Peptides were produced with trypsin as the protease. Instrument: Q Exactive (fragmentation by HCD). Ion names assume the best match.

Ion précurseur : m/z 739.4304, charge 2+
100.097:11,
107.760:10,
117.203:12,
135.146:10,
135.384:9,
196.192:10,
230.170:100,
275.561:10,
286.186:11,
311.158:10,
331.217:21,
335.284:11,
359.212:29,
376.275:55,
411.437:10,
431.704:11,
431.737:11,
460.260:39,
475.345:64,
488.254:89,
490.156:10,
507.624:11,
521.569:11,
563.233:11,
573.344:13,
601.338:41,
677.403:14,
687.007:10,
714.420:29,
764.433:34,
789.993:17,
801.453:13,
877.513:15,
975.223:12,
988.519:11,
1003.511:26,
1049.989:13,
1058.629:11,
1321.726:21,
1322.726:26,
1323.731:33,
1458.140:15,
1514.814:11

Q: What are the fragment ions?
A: 376.275 [y(1)], 475.345 [y(2)], 677.403 [y(4)], 764.433 [y(5)], 877.513 [y(6)], 359.212 [b(1)], 488.254 [b(2)], 601.338 [b(3)], 714.420 [b(4)], 801.453 [b(5)], 1003.511 [b(7)], 331.217 [a(1)], 460.260 [a(2)], 573.344 [a(3)], 230.170 [tag ion]

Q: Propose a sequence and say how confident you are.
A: (+229.16)-EEIISSDVK(+229.16), high, 99%

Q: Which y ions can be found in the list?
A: y1, y2, y4, y5 and y6.